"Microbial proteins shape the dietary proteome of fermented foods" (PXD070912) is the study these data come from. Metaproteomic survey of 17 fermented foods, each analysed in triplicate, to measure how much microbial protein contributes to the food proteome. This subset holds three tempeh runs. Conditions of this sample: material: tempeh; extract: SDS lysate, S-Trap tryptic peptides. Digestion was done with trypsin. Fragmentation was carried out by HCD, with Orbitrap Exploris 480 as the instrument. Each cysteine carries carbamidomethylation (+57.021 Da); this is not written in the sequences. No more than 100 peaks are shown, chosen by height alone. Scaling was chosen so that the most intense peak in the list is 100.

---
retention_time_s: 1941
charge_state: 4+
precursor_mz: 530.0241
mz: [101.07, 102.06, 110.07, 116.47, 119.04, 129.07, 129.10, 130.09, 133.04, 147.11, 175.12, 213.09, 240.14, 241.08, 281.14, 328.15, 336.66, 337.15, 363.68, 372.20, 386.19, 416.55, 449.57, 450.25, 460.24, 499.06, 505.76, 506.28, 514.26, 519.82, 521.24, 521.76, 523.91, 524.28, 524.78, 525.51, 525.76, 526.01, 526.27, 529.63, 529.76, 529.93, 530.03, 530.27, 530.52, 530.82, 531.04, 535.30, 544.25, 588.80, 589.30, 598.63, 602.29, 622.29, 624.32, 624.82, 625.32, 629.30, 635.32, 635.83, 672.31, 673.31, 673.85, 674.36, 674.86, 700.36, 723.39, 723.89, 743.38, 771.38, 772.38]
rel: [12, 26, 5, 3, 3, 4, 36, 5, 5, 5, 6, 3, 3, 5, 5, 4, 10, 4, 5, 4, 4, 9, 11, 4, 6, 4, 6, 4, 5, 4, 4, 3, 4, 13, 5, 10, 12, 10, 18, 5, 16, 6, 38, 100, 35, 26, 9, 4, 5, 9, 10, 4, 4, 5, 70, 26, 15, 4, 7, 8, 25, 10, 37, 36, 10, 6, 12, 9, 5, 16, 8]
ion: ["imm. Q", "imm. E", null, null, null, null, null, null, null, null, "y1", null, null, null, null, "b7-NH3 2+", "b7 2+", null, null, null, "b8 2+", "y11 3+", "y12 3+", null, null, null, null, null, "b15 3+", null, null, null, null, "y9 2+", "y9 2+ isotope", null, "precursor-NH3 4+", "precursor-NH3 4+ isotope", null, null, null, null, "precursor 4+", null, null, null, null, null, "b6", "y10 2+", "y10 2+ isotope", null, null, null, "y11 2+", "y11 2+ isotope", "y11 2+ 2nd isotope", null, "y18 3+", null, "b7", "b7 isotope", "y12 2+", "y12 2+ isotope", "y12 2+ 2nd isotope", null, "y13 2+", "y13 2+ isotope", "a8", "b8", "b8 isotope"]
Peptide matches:
1. GRESGGQVVAEKGRETETAR - 99%
Modifications: none; Monoisotopic mass: 2116.0621 Da; Precursor error: +2.4 ppm; Explained intensity: 55%; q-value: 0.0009; Observed mass: 2116.067 Da; Stretches of unproven order: G1-R2, E3-G6, K12-E15, T16-A19